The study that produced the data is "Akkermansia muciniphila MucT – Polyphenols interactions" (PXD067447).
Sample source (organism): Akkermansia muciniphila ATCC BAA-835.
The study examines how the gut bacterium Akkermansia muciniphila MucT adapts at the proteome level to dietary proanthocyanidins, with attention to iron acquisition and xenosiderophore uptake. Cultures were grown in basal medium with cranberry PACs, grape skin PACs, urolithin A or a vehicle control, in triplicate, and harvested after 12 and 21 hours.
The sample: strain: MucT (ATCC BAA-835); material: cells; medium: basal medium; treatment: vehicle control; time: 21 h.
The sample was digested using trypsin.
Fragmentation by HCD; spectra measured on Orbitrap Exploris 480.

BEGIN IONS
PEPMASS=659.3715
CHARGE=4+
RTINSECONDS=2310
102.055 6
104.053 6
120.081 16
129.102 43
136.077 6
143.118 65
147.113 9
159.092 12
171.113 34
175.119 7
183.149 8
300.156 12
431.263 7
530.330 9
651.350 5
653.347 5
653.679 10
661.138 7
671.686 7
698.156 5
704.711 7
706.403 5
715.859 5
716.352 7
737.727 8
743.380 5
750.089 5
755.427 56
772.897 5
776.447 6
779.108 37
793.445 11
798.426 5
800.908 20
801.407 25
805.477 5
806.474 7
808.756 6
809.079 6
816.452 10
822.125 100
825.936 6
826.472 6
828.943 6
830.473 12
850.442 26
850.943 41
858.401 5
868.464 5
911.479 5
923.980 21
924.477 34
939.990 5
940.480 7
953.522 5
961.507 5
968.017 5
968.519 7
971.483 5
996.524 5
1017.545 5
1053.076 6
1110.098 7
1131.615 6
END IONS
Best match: AVEAPLRQLAC(+71.04)NAGREGALIVANVK
Conf.: unlikely, 35%
Also possible: none
Fragment matches: 102.055 imm. E | 129.102 y1-H2O | 143.118 a2 | 147.113 y1 | 171.113 b2 | 300.156 b3 | 431.263 y4 | 530.330 y5 | 706.403 y14++ | 755.427 y21+++ | 779.108 y22+++ | 822.125 y23+++ | 828.943 y16++ | 939.990 b18++ | 996.524 b19++ | 1053.076 b20++